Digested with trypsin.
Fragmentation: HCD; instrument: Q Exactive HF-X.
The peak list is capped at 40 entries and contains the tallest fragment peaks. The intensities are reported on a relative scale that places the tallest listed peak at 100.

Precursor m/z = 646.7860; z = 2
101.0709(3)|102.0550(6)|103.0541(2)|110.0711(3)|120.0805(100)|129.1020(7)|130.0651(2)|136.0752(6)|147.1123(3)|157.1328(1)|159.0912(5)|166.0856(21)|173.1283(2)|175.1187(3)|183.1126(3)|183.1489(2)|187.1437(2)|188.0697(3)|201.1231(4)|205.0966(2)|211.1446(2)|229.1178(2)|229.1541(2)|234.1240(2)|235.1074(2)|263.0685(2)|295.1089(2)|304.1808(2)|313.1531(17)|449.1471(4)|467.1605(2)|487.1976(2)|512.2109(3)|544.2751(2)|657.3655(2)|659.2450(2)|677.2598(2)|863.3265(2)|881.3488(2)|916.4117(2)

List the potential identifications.
EVWDM[Oxidation]FGVFF
Estimated probability: 99%

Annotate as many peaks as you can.
166.0856 → y1+
313.1531 → y2+
229.1178 → b2+
677.2598 → b5+
881.3488 → b7+
512.2109 → b4-H2O+
659.2450 → b5-H2O+
916.4117 → b8-CH4SO+
102.0550 → a1+
201.1231 → a2+
205.0966 → int FG
263.0685 → int DM[Oxidation]
295.1089 → int M[Oxidation]F
449.1471 → int WDM[Oxidation]
467.1605 → int DM[Oxidation]FG
120.0805 → imm. F
159.0912 → imm. W

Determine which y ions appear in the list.
y1 and y2.

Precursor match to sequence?
From the calculated m/z, 646.7864, an error of -0.7 ppm follows.

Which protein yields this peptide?
NADH dehydrogenase [ubiquinone] iron-sulfur protein 3, mitochondrial (Ndufs3, Q9DCT2, Mus musculus), residues 168 to 177; the same sequence is also encoded elsewhere (other genes: 1).